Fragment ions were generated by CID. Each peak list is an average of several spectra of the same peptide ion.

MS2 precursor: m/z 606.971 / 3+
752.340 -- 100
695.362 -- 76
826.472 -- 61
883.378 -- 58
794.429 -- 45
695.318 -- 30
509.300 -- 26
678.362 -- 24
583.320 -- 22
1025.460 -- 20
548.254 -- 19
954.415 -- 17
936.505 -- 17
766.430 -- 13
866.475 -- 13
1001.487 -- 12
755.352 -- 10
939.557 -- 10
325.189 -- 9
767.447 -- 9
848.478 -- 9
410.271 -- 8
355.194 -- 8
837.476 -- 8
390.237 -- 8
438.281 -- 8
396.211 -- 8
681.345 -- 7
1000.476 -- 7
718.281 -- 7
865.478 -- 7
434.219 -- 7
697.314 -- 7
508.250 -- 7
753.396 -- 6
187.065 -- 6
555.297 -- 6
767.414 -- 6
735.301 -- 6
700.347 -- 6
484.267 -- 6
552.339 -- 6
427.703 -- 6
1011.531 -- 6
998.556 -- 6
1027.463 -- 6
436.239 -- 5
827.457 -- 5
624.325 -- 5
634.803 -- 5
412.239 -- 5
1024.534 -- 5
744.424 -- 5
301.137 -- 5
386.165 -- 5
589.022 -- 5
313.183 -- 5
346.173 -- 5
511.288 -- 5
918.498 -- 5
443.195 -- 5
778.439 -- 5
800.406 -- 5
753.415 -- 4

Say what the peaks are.
y3 = 434.219 | y4 = 548.254 | y5 = 695.318 | y6 = 752.340 | y7 = 883.378 | y8 = 954.415 | y9 = 1025.460 | b4 = 325.189 | b6 = 509.300 | b8 = 695.362 | b9 = 794.429 | b10 = 865.478 | b11 = 936.505 | y6-NH3 = 735.301 | b11-H2O = 918.498 | a9 = 766.430 | a10 = 837.476 | internal AD = 187.065 | internal GAIA = 313.183 | a9 M+1 = 767.447

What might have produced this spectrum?
PVGAIAADVAAMGFNC[Carbamidomethyl]VR, 0.99

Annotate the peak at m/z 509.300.
Ion: b6. m/z: 509.300. Corresponds to the first 6 residues (PVGAIA), charge 1+.

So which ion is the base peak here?
The ion y6 accounts for m/z 752.340: the last 6 residues (GFNCVR), charge 1+.

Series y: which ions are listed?
y3, y4, y5, y6, y7, y8 and y9.

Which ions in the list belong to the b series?
b4, b6, b8, b9, b10 and b11.